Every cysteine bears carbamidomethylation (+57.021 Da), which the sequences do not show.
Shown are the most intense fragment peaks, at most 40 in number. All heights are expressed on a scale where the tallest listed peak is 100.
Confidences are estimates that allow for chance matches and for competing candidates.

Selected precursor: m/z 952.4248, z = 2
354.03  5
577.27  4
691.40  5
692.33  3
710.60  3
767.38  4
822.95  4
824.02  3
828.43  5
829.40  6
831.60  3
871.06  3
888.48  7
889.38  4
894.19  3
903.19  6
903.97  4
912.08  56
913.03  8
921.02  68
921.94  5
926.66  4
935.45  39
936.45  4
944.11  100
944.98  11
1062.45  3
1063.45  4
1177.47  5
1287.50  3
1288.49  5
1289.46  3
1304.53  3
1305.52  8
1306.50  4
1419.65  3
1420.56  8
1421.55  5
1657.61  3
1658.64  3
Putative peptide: ENQIDQNSM[+15.9949]HNSEITK - very likely
Modifications: oxidation on M9; Chemical formula: C75H122N24O32S; Calculated monoisotopic mass: 1902.8378 Da; Bonds covered: 6 of 15; Precursor neutral mass: 1902.835 Da; Residues the ladder does not order: E1-I4, Q6-N7, S8-M9, S12-K16
Labelled peaks: {"354.03": "b3-H2O", "577.27": "y5", "691.40": "y6", "828.43": "y7", "1062.45": "y9", "1287.50": "y11-NH3", "1304.53": "y11", "1419.65": "y12"}

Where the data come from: Sample conditions: run type: standard; material: synthetic tryptic peptide pool. Acquisition: CID on Orbitrap Fusion ETD. Fragment tolerance: 0.5 m/z. These are synthetic peptides, not a digest.